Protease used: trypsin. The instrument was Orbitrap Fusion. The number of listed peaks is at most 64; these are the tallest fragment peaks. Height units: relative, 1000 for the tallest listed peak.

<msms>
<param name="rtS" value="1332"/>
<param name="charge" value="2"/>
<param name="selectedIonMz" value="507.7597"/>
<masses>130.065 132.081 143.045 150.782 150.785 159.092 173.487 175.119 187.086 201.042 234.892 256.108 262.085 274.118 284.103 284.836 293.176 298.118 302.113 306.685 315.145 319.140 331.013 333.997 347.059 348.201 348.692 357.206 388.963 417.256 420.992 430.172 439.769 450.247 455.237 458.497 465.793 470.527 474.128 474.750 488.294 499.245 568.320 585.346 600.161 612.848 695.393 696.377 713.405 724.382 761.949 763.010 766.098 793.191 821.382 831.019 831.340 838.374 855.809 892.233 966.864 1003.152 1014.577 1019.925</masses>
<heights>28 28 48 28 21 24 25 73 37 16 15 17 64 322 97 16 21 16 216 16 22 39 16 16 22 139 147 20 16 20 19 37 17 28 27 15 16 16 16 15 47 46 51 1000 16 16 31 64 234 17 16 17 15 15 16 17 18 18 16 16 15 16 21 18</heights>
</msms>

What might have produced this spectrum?
DWQPANKR, confident

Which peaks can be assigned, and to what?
{"y5+": 585.346, "a2+": 274.118, "y6+": 713.405, "b2+": 302.113, "y6-NH3++": 348.692, "b2-H2O+": 284.103, "y1+": 175.119, "y6-NH3+": 696.377, "y5-NH3+": 568.320, "y4+": 488.294, "precursor-NH3++": 499.245, "b3+": 430.172, "y7++": 450.247, "W immonium": 159.092, "WQ internal": 315.145, "y5++": 293.176, "y6++": 357.206, "y3+": 417.256}

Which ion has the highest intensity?
Peak m/z 585.346 -> y5+: the last 5 residues (PANKR), charge 1+.